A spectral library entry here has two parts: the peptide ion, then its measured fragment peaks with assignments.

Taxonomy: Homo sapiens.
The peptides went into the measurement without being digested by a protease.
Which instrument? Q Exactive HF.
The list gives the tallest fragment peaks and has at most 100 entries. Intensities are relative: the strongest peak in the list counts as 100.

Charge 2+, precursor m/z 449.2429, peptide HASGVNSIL
<pre>
70.066=12,
72.081=16 "imm V",
79.279=1,
84.045=3,
84.081=11,
86.097=100 "imm L/I",
87.056=2 "imm N",
88.040=4,
88.076=4,
89.060=1,
100.112=4,
102.056=5,
104.053=2,
110.072=7 "imm H",
113.060=1,
118.087=1,
120.081=5,
123.080=1,
127.101=1,
129.102=23,
130.086=5,
132.102=8 "y1",
136.076=7,
139.075=1,
147.113=5,
156.077=1,
165.055=2,
166.086=1,
173.129=7 "internal-SI-CO",
183.113=2 "internal-SI-H2O",
184.071=4,
193.086=1,
197.128=2,
197.165=1,
201.123=2 "internal-SI",
209.104=10 "b2",
223.094=2,
231.207=1,
249.110=4,
270.192=1,
278.153=2,
283.636=2 "b6++",
320.897=1,
327.154=2 "b7++",
339.283=1,
353.157=5 "b4",
361.127=1,
391.239=2,
413.164=1,
452.224=17 "b5",
498.304=6,
500.769=2,
519.333=2,
566.267=13 "b6",
585.336=2,
590.269=7,
625.525=2,
635.290=36 "b7-H2O",
638.307=2,
653.300=8 "b7",
714.377=3,
927.197=2
</pre>
Confidence in the match: 99%

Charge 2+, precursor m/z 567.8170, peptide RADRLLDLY
<pre>
86.097=11 "imm L/I",
89.060=4,
120.081=2,
133.086=3,
136.076=3 "imm Y",
182.082=2 "y1",
343.172=2 "b3",
384.746=2,
391.214=2,
595.331=3 "b5-NH3",
781.419=3,
792.461=1 "y6",
823.444=19 "b7-NH3",
840.468=41 "b7",
858.479=3,
971.564=15,
978.528=1 "y8",
1075.574=3,
1117.602=8,
1134.626=100 "parent"
</pre>
Confidence in the match: 99%